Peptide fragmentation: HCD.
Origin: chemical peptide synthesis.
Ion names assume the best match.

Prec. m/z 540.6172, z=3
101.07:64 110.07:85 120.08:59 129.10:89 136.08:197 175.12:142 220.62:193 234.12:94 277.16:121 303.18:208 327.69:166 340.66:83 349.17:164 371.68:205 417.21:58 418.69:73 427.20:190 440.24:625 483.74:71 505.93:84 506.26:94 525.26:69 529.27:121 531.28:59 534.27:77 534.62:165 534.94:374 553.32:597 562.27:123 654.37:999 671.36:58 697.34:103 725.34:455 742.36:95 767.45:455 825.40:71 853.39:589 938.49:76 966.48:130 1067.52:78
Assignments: y1 = 175.12, y2 = 303.18, y3 = 440.24, y3++ = 220.62, y4 = 553.32, y4++ = 277.16, y5 = 654.37, y5++ = 327.69, y6 = 767.45, b5 = 562.27, b6 = 725.34, b7 = 853.39, b7++ = 427.20, b8 = 966.48, b8++ = 483.74, b9 = 1067.52, b9++ = 534.27, y11-NH3++ = 671.36, b7-NH3++ = 418.69, b9-H2O++ = 525.26, a2 = 234.12, a6 = 697.34, a7 = 825.40, precursor-H2O+++ = 534.62, precursor-NH3+++ = 534.94, imm Q = 101.07, imm H = 110.07, imm F = 120.08, imm Y = 136.08
Candidate sequences:
- NFRSGYQLTLHQR - near certain
Monoisotopic mass: 1618.8328 Da
Error: -1.9 ppm
Share of listed intensity explained: 85%